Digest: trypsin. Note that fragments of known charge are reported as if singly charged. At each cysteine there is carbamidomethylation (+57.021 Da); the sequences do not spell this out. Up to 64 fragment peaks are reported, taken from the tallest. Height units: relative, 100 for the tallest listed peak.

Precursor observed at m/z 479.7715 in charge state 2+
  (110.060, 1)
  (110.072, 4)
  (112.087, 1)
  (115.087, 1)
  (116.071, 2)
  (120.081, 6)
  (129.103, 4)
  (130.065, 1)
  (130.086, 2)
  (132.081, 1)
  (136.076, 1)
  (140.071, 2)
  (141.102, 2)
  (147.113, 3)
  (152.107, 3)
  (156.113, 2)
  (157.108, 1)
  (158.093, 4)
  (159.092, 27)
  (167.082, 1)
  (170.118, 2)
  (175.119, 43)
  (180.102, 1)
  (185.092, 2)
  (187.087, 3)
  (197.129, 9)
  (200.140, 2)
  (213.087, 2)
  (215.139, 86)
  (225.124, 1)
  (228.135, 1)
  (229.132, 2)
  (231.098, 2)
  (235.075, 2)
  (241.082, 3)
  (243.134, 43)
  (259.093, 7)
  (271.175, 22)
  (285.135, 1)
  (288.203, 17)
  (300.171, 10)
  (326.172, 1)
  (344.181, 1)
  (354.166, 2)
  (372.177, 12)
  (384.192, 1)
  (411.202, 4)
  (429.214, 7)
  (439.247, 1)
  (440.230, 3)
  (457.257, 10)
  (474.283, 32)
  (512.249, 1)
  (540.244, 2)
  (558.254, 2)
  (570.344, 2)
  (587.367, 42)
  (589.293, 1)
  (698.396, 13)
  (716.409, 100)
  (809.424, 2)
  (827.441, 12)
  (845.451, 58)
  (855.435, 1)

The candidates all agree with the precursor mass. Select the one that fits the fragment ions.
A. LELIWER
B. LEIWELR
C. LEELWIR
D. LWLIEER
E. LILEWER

(C)

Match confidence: near certain, 99%
Ion assignments: 112.087 immonium R-17 | 157.108 y1-18 | 158.093 y1-17 | 159.092 immonium W | 175.119 y1 | 215.139 a2 | 225.124 b2-18 | 231.098 int(EE-28) | 241.082 int(EE-18) | 243.134 b2 | 259.093 int(EE) | 271.175 y2-17 | 288.203 y2 | 300.171 int(LW) | 344.181 a3 | 354.166 b3-18 | 372.177 b3 | 411.202 int(ELW-18) | 429.214 int(ELW) | 457.257 y3-17 | 474.283 y3 | 558.254 int(EELW) | 570.344 y4-17 | 587.367 y4 | 698.396 y5-18 | 716.409 y5 | 827.441 y6-18 | 845.451 y6